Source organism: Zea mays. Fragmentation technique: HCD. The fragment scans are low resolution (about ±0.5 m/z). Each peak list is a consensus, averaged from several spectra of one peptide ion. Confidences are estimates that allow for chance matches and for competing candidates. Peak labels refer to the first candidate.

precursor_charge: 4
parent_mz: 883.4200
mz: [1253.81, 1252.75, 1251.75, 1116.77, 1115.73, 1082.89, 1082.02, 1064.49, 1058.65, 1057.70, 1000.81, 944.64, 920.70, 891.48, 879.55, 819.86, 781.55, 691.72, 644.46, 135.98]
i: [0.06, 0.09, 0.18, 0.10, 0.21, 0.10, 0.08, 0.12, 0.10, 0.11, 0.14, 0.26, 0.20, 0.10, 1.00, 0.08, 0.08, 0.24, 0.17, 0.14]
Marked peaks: imm. Y at 135.98 | y13^2+ at 781.55 | b15^2+ at 819.86 | b8-NH3 at 891.48 | y8 at 944.64 | y9 at 1057.70 | b29^3+ at 1082.02 | y11 at 1251.75 | y11 iso1 at 1252.75
Likeliest peptide: C[Carbamidomethyl]LGLDHPDTAHSYGNM[Oxidation]ALFYHGLNQTELALR, tentative